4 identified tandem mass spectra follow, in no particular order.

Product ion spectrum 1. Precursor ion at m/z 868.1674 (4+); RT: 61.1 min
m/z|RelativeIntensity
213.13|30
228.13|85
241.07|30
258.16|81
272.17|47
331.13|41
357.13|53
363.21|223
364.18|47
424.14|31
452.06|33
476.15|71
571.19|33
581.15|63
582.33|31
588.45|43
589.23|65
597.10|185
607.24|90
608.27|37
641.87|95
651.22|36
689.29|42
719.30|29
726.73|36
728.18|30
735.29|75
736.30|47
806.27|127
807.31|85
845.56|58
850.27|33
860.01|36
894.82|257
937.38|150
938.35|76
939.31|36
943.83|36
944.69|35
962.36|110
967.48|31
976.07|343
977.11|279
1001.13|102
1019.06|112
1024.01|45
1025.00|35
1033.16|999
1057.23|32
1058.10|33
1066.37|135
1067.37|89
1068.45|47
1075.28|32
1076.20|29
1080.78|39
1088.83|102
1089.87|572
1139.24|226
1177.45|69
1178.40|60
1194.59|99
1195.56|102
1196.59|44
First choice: ISNHEFSIC[+57.0215]M[+15.9949]RPNQGYLIVQEMAQMLSEK (almost certain, 99%)
Molecular formula: C148H237N41O47S4; Theoretical neutral mass: 3468.6298 Da; Precursor error: +3.1 ppm; Bond coverage: 14 of 28; From protein: Cyclo(L-leucyl-L-leucyl) synthase (yvmC, O34351); Position in protein: 214-242
Annotated peaks:
258.16,y2-H2O
363.21,y3
364.18,y3 isotope
452.06,b4
476.15,y4
581.15,b5
582.33,b5 isotope
589.23,y5-H2O
607.24,y5
608.27,y5 isotope
728.18,b6
735.29,y6
806.27,y7
807.31,y7 isotope
894.82,b15++
937.38,y8
938.35,y8 isotope
976.07,b16++
1066.37,y9
1067.37,y9 isotope
1088.83,b18++
1177.45,y10-NH3
1178.40,y10-NH3 isotope
1194.59,y10

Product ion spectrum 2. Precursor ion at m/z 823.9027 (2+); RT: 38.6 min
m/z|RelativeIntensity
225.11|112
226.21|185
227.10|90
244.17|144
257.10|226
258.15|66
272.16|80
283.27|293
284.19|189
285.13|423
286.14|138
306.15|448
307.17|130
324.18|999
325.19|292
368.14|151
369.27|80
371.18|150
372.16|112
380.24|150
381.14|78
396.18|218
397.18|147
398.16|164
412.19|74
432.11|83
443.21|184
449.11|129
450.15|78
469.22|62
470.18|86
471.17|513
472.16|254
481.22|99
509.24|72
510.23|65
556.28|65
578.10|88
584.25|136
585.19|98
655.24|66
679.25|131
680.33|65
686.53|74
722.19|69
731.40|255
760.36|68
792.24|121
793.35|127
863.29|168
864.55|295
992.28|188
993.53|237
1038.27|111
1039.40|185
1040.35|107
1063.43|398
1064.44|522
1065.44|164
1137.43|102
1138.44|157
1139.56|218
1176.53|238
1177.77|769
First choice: SVHFIAEALTENC[+57.0215]R (almost certain, 99%)
Molecular formula: C70H111N21O23S; Theoretical neutral mass: 1645.7882 Da; Precursor error: +1.6 ppm; Bond coverage: 9 of 13; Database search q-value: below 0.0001; From protein: Cyclo(L-leucyl-L-leucyl) synthase (yvmC, O34351); Position in protein: 10-23
Annotated peaks:
306.15,b3-H2O
324.18,b3
432.11,y3-NH3 or y7++
443.21,a4
449.11,y3
471.17,b4
556.28,a5
578.10,y4
584.25,b5
655.24,b6
679.25,y5
680.33,y5 isotope
792.24,y6
863.29,y7
992.28,y8
1063.43,y9
1176.53,y10

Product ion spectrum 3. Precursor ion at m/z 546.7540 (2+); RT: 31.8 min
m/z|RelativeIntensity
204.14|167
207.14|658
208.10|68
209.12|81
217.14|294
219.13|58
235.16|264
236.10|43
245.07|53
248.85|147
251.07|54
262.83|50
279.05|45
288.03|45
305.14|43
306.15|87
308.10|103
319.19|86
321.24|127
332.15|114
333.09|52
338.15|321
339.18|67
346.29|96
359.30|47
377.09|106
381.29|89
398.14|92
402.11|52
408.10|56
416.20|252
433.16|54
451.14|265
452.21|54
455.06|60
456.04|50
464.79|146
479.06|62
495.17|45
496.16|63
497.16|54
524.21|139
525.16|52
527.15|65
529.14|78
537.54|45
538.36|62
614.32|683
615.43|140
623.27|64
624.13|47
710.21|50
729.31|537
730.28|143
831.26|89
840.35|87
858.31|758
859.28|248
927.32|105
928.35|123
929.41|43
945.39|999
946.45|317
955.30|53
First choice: FSEDYIYR (almost certain, 99%)
Molecular formula: C51H69N11O16; Theoretical neutral mass: 1091.4924 Da; Precursor error: +1.0 ppm; Bond coverage: 6 of 7; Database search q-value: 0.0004; From protein: Cyclo(L-leucyl-L-leucyl) synthase (yvmC, O34351); Position in protein: 43-50
Annotated peaks:
207.14,a2
217.14,b2-H2O
235.16,b2
308.10,y4++
338.15,y2
433.16,y3-H2O
451.14,y3
452.21,y3 isotope
479.06,b4
614.32,y4
615.43,y4 isotope
729.31,y5
730.28,y5 isotope
840.35,y6-H2O
858.31,y6
859.28,y6 isotope
928.35,y7-NH3
929.41,y7-NH3 isotope
945.39,y7
946.45,y7 isotope

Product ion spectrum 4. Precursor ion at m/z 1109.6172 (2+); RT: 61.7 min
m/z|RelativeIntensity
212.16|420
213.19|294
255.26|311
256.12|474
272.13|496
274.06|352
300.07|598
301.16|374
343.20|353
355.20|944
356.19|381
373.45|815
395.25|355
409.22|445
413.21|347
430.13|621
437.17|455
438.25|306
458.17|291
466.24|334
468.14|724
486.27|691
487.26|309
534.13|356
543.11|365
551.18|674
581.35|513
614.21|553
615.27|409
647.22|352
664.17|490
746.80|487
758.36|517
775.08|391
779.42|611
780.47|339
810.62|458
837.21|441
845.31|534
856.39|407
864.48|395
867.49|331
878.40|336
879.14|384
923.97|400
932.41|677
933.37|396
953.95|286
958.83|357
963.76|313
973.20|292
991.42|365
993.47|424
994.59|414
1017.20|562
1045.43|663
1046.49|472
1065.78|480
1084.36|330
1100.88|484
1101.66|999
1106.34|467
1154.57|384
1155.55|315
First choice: SVSVLLAGHEAANLLEALGTPR (almost certain, 99%)
Molecular formula: C97H164N28O31; Theoretical neutral mass: 2217.2117 Da; Precursor error: +3.7 ppm; Bond coverage: 12 of 21; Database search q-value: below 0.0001; From protein: Cyclo(L-leucyl-L-leucyl) synthase (yvmC, O34351); Position in protein: 61-82
Annotated peaks:
256.12,b3-H2O
272.13,y2
274.06,b3
430.13,y4
458.17,a5
486.27,b5
487.26,b5 isotope
543.11,y5
581.35,b6-H2O
614.21,y6
775.08,y15++
810.62,y16++
856.39,y8
864.48,b9
973.20,y19++
993.47,b10
1100.88,p-H2O++
1154.57,y11
1155.55,y11 isotope

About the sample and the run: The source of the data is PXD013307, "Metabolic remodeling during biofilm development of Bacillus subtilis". The sample was prepared from Bacillus subtilis subsp. subtilis NCIB 3610 = ATCC 6051 = DSM 10. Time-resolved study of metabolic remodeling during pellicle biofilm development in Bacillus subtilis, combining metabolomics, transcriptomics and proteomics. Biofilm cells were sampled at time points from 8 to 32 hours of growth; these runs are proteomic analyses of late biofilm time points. Digestion protease: trypsin. Acquired with HCD fragmentation. MS2 resolution: low (0.5 m/z tolerance).